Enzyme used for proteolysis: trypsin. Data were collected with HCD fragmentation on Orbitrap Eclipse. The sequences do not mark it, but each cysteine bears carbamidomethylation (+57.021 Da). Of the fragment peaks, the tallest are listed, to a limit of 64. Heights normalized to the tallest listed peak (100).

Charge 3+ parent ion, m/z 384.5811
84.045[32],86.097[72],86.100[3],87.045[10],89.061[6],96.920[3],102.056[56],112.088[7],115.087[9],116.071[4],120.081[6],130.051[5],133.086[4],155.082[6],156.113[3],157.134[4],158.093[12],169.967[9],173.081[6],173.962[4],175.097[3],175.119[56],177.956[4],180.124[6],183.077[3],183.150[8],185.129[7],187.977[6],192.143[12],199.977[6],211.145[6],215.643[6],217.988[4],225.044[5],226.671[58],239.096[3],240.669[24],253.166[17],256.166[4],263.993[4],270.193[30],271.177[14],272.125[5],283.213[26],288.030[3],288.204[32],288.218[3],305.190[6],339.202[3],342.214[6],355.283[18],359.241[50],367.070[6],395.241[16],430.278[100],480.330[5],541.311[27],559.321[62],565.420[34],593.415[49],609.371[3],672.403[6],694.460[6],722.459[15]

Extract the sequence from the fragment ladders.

Precursor m/z 384.5811, charge 3+, neutral mass 1150.721 Da.

y series, C-terminal end first, starting from the mass of water plus a proton (19.018):
y1 175.119: +156.101 = R
y2 288.204: +113.085 = L/I
y3 359.241: +71.037 = A
y4 430.278: +71.037 = A
y5 559.321: +129.043 = E
y6 672.403: +113.082 = L/I
What is left from the last y ion to MH+: 479.33 = a gap, left open

b series, read from the N-terminus, starting from a proton (1.007):
b2 270.193: +269.186 = possibly L/I + R
b4 480.330: +210.137 = possibly L/I + P
b5 593.415: +113.085 = L/I
b6 722.459: +129.044 = E

Sequence with mass gaps: <269.186><210.137>LEAALR. L = Leu or Ile.

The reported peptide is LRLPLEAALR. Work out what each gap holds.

269.186: LR, 269.185 by calculation
210.137: LP, 210.137 by calculation
Calculated mass 1150.719 Da; observed 1150.721 Da.

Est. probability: 99%
Peak labels: 175.119 = y1, 288.204 = y2, 359.241 = y3, 180.124 = y3(2+), 430.278 = y4, 215.643 = y4(2+), 559.321 = y5, 672.403 = y6, 270.193 = b2, 192.143 = b3(2+), 480.330 = b4, 240.669 = b4(2+), 593.415 = b5, 722.459 = b6, 158.093 = y1-17, 271.177 = y2-17, 342.214 = y3-17, 541.311 = y5-18, 253.166 = b2-17, 355.283 = a3, 565.420 = a5, 694.460 = a6, 157.134 = int(AL-28), 183.150 = int(LP-28), 185.129 = int(AL), 211.145 = int(LP), 256.166 = int(AAL), 272.125 = int(EAA), 84.045 = immonium E-18, 86.097 = immonium L/I, 102.056 = immonium E, 112.088 = immonium R-17